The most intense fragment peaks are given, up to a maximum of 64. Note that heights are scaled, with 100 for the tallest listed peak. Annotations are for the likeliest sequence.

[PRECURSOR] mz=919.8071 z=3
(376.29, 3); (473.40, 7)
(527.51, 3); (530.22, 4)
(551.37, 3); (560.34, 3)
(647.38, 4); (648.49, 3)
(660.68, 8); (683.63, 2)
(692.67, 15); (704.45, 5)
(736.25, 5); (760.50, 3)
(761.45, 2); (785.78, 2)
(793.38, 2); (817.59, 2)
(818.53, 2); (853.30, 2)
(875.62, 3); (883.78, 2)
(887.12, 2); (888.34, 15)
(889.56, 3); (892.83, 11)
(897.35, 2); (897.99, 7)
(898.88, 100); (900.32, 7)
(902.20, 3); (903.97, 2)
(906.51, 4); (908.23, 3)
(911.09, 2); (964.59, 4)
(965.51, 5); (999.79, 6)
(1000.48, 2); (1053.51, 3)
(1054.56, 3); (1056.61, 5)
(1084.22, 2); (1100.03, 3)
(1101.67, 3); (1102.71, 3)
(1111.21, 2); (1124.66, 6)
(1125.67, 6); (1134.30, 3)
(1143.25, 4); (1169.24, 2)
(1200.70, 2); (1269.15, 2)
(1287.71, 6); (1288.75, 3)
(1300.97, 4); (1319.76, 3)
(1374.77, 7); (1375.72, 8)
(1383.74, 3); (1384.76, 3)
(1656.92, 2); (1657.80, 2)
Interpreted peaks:
  376.29 y(1) +K(tmt)
  473.40 y(2) +P
  560.34 y(3) +S
  647.38 y(4) +S
  760.50 y(5) +L
  964.59 y(7) +GM(ox)
  1101.67 y(8) +H
  551.37 y(8)++
  1383.74 y(12)
  692.67 y(12)++
  1200.70 y(22)++
  906.51 b(7)
  1053.51 b(8) +F
  1124.66 b(9) +A
  1287.71 b(10) +Y
  1374.77 b(11) +S
  1656.92 b(15)
  1143.25 b(21)++
  888.34 b(16)-H2O++
  761.45 y(5) iso1
  1288.75 b(10) iso1
  1384.76 y(12) iso1
  1657.80 b(15) iso1
Sequences that fit:
1) (tmt)-QSFGGSLFAYSPGGAHGM(ox)LSSPK(tmt) | firm
Chemical formula: C118[13C]8H191N29[15N]2O36S | Intensity explained: 30% | Bond coverage: 13 of 22 | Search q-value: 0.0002 | Protein: AT-rich interactive domain-containing protein 3A (ARID3A, Q99856) | Position in protein: 352-374 | Observed mass: 2756.399 Da

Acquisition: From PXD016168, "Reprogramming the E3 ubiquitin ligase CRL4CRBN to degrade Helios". Organism of origin: Homo sapiens. Conditions of this sample: run type: fraction series; strain: Jurkat; material: cells; health: T-cell acute lymphoblastic leukemia cell line; time: 4 hours; tmt channels: vehicle (DMSO) x3, ALV1 1 µM, ALV2 1 µM; fraction: 9. enzyme=trypsin. How were the spectra acquired? On Orbitrap Fusion Lumos, using CID. The fragment scans are low resolution (about ±0.5 m/z).